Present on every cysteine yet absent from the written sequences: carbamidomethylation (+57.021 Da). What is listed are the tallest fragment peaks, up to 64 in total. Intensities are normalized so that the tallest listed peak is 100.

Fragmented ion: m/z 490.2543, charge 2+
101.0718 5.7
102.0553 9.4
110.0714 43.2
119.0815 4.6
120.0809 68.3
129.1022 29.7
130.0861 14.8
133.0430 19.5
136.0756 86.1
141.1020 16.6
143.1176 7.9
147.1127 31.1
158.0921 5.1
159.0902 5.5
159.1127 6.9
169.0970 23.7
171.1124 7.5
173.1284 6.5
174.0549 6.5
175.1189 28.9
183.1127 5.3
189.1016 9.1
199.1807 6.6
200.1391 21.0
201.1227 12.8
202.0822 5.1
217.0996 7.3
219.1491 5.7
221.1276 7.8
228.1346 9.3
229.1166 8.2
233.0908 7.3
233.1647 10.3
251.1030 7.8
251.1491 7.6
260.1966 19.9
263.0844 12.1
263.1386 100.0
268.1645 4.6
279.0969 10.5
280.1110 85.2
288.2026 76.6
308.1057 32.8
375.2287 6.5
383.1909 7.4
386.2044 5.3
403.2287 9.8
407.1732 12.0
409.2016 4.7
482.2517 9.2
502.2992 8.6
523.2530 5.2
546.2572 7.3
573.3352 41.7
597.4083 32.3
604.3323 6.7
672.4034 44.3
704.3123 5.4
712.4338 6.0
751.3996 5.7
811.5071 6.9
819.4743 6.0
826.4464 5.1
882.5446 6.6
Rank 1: CFVAVDLR
Match probability: 99%
Runners-up: none close
Modifications: only the fixed ones
Bonds covered: 7 of 7
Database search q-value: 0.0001
Annotated peaks: 120.08 (F immonium) | 133.04 (a(1)) | 158.09 (y(1)-NH3) | 175.12 (y(1)) | 280.11 (a(2)) | 288.20 (y(2)) | 308.11 (b(2)) | 386.20 (y(3)-NH3) | 403.23 (y(3)) | 407.17 (b(3)) | 502.30 (y(4)) | 573.34 (y(5)) | 672.40 (y(6)) | 819.47 (y(7))

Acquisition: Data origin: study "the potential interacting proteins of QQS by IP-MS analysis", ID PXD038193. The origin of the sample is Arabidopsis thaliana. Sample details: material: anthers; time: flower stage 12-15; genotype: wild type; extract: anti-FLAG immunoprecipitation. The digest was prepared with trypsin. MS/MS on LTQ, fragmentation by HCD.